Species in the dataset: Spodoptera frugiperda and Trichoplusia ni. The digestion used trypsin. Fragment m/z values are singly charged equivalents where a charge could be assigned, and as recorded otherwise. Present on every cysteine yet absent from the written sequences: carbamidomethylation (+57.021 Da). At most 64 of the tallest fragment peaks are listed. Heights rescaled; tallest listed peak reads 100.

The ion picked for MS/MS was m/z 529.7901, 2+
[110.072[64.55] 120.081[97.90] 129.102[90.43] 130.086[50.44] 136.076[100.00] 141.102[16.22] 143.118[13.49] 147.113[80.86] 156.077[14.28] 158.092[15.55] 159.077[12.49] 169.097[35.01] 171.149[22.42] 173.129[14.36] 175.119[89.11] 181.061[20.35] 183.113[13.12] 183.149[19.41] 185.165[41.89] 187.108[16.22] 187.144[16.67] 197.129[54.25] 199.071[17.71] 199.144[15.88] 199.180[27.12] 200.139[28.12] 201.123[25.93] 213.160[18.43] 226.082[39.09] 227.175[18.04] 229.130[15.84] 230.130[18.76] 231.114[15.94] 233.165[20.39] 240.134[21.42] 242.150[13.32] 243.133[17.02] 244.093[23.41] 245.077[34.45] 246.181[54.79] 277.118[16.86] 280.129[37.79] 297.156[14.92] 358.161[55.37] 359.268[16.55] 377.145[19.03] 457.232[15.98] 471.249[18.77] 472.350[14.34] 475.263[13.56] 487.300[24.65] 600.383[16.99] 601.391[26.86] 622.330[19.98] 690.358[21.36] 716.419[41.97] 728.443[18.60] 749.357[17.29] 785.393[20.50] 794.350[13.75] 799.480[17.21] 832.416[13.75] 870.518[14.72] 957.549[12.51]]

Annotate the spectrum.
147.113 y1 | 246.181 y2 | 359.268 y3 | 472.350 y4 | 601.391 y5 | 716.419 y6 | 244.093 b2 | 129.102 y1-H2O | 130.086 y1-NH3 | 226.082 b2-H2O

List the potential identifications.
ENVDELIVK
Match probability: 99%

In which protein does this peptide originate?
RNA-binding protein NOB1 (LOC118274296, A0A2H1VJX2, Spodoptera frugiperda), residues 196 to 204.

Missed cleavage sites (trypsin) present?
Zero missed sites.